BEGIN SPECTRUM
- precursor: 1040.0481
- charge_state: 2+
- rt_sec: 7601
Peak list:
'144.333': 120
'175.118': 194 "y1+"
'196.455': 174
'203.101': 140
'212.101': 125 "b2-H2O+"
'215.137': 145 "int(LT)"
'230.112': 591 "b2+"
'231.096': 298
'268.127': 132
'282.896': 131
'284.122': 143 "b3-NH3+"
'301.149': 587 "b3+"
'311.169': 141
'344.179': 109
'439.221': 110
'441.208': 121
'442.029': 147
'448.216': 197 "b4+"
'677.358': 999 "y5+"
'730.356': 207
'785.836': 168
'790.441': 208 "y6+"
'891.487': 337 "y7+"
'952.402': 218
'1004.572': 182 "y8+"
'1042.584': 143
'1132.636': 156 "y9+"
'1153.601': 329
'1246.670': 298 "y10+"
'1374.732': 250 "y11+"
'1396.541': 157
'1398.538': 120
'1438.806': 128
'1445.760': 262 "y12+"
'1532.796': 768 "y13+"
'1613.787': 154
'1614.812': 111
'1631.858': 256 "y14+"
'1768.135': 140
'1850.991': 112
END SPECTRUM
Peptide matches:
- TQAFVSAQNQLTLPYLER | firm
PTMs: none
Explained intensity: 61%
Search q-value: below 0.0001
Protein match: Prolyl endopeptidase (PREP, A0A671WEK2)
Location: 70-87
Organism: Sparus aurata
Observed mass: 2078.082 Da
Residues whose order the peaks leave open: T1-Q2, P14-E17

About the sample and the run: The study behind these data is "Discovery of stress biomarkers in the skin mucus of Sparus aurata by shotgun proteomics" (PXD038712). The sample was taken from Sparus aurata. Experimental condition: material: skin mucus; treatment: repeated net-handling. The protease used was trypsin. Source instrument: Q Exactive.